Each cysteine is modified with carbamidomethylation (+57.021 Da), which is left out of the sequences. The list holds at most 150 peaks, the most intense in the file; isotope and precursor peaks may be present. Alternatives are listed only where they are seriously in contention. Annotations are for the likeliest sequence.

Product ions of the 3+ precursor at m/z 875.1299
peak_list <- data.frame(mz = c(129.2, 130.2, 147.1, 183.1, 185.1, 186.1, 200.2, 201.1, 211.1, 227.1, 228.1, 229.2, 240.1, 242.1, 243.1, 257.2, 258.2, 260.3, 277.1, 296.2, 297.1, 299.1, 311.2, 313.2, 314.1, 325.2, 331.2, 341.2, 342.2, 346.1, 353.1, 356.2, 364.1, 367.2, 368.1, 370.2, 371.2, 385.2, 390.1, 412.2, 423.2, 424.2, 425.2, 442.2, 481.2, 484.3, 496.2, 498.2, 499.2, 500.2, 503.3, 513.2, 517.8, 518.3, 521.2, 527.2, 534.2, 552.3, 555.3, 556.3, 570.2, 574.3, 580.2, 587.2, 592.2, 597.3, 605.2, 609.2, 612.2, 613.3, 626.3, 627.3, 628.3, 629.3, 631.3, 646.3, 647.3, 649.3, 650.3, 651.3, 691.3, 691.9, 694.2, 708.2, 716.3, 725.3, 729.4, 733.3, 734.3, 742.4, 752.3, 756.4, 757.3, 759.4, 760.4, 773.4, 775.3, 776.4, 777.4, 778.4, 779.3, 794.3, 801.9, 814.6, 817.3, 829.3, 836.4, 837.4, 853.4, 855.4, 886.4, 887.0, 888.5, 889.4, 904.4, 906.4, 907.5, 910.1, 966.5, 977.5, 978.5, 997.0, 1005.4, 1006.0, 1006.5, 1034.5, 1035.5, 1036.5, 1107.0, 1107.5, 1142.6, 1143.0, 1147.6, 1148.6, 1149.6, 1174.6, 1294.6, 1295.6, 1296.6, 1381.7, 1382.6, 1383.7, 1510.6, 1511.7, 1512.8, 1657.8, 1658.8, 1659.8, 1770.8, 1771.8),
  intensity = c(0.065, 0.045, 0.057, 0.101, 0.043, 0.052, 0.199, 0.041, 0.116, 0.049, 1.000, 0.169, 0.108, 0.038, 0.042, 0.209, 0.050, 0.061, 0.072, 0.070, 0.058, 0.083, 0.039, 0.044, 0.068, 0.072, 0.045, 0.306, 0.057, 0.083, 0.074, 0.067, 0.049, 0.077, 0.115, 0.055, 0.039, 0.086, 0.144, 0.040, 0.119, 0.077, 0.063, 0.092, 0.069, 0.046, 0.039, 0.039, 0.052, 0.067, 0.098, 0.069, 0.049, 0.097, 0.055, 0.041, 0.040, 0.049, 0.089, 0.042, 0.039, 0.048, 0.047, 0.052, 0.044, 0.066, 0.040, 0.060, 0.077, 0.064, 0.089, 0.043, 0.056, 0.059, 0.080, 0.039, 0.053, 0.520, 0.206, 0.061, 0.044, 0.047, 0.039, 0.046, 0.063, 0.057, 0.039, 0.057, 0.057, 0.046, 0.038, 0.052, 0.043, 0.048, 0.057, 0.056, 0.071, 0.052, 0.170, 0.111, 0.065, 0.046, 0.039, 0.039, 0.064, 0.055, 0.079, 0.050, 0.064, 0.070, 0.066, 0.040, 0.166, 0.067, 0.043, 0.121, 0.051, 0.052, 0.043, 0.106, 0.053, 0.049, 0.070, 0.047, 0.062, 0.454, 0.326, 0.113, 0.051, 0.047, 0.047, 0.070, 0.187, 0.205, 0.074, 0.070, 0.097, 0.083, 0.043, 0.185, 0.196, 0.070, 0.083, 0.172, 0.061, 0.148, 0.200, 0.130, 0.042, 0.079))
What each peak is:
| m/z | ion |
|---|---|
| 147.1 | y1 |
| 260.3 | y2 |
| 423.2 | y3 |
| 552.3 | y4 |
| 649.3 | y5 |
| 777.4 | y6 |
| 906.4 | y7 |
| 977.5 | y8 |
| 1034.5 | y9 |
| 1147.6 | y10 |
| 1294.6 | y11 |
| 1381.7 | y12 |
| 691.3 | y12^2+ |
| 1510.6 | y13 |
| 1657.8 | y14 |
| 829.3 | y14^2+ |
| 1770.8 | y15 |
| 228.1 | b2 |
| 341.2 | b3 |
| 412.2 | b4 |
| 597.3 | b6 |
| 299.1 | b6^2+ |
| 725.3 | b7 |
| 853.4 | b8 |
| 966.5 | b9 |
| 242.1 | y2-H2O |
| 243.1 | y2-NH3 |
| 534.2 | y4-H2O |
| 631.3 | y5-H2O |
| 759.4 | y6-H2O |
| 760.4 | y6-NH3 |
| 888.5 | y7-H2O |
| 211.1 | b2-NH3 |
| 580.2 | b6-NH3 |
| 836.4 | b8-NH3 |
| 200.2 | a2 |
| 313.2 | a3 |
| 650.3 | y5 iso1 |
| 778.4 | y6 iso1 |
| 837.4 | b8-NH3 iso1 |
| 907.5 | y7 iso1 |
| 978.5 | y8 iso1 |
| 1035.5 | y9 iso1 |
| 1295.6 | y11 iso1 |
| 1382.6 | y12 iso1 |
Candidates, best first:
#1 INIAGQQQIFESFLGAEKPEYLK [0.99]
Elemental formula: C121H187N29O36 | Calculated mass: 2622.3694 Da | Precursor mass error: -0.6 ppm | Explained intensity: 47% | Cleavages seen: 20 of 22 | Protein: Beta-ketoacyl synthase (Tery_3819, Q10Y11) | Location: 926-948 | Species: Trichodesmium erythraeum

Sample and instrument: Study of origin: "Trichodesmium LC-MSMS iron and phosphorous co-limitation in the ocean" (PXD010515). Biological source: Trichodesmium erythraeum IMS101. Conditions of this sample: strain: IMS101. The digesting enzyme was trypsin. Mass spectrometer used: Orbitrap Fusion. Fragment masses are of low resolution, good to about 0.5 m/z.